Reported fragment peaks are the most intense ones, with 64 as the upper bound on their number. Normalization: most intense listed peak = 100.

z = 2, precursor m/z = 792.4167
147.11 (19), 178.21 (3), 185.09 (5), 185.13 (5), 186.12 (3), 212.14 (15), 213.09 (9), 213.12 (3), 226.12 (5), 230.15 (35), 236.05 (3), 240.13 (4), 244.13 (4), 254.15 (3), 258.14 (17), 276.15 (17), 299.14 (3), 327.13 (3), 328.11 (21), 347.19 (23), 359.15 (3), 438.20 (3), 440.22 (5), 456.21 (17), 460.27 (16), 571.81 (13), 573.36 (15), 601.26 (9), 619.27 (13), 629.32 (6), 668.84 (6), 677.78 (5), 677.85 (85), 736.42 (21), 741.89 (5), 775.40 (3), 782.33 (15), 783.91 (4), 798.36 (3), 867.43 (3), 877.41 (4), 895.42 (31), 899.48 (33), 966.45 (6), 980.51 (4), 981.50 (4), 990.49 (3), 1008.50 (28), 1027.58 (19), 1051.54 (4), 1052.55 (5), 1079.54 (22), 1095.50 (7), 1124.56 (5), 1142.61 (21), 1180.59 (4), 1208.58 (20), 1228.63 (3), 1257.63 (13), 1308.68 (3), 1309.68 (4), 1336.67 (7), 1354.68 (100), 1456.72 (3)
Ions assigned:
y1	147.11
int(PD-CO)	185.09
int(LA)	185.13
b2-H2O	212.14
int(PD)	213.09
b2-NH3	213.12
b2	230.15
int(DK)	244.13
y2-H2O	258.14
y2	276.15
int(YY-CO)	299.14
int(YY)	327.13
int(PDD)	328.11
y3	347.19
int(DDK)	359.15
int(YYL)	440.22
int(KPDD)	456.21
y4	460.27
y9++	571.81
y5	573.36
int(PDDKY)	619.27
y10++	629.32
y11-H2O++	668.84
y11++	677.85
y6	736.42
y12++	741.89
int(PDDKYY)	782.33
parent-NH3++	783.91
y7	899.48
y8	1027.58
b9	1124.56
y9	1142.61
y10	1257.63
b11	1308.68
b11 isotope	1309.68
y11-H2O	1336.67
y11	1354.68
Ranking: {"TKPDDKYYLLAEK": 0.99}
Modified residues: none | Precursor error: -3.4 ppm | Backbone bonds with an ion: 12 of 12 | From protein: Cytokinin riboside 5'-monophosphate phosphoribohydrolase (Fjoh_4510, A5FBB5) | Residues: 63-75 | Precursor neutral mass: 1582.819 Da | Order taken from the database: none

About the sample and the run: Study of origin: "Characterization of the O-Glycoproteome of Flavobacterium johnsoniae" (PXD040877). Biological source: Flavobacterium johnsoniae UW101. Conditions of this sample: strain: UW101; extract: SDS-PAGE gel bands, trypsin digest. For digestion, trypsin was used. Tandem mass spectra were obtained on Orbitrap Fusion Lumos.